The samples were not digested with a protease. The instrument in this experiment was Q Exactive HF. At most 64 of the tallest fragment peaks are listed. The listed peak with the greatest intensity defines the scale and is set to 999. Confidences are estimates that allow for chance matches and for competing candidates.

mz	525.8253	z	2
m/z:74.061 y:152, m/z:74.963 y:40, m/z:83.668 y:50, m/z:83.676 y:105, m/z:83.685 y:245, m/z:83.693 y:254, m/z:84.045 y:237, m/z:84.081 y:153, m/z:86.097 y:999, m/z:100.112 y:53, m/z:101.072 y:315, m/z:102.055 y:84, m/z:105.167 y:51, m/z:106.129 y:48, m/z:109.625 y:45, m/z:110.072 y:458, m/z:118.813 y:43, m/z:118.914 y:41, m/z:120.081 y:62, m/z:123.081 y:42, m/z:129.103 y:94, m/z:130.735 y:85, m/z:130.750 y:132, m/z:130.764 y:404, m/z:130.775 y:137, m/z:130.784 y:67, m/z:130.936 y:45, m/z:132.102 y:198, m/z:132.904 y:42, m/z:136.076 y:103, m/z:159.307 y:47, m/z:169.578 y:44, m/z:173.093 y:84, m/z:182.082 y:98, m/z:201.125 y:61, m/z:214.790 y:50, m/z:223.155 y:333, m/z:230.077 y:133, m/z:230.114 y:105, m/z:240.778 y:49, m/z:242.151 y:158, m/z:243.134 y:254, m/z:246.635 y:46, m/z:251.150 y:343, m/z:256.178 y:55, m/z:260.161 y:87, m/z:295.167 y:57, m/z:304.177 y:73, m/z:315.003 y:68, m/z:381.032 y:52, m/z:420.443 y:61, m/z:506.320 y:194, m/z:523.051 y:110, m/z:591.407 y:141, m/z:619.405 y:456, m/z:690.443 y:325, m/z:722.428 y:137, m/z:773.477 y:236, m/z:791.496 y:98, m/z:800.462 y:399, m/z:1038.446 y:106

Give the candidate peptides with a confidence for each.
VRHLIATQL [0.99]

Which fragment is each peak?
y(1) (132.102); y(2) (260.161); b(2) (256.178); b(4) (506.320); b(5) (619.405); b(6) (690.443); b(7) (791.496); y(2)-H2O (242.151); y(2)-NH3 (243.134); b(7)-H2O (773.477); a(5) (591.407); T immonium (74.061); Q-NH3 immonium (84.045); L/I immonium (86.097); Q immonium (101.072); H immonium (110.072)

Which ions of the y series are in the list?
y1 and y2.

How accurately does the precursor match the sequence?
That is an error of +1.4 ppm, since the calculated m/z is 525.8246.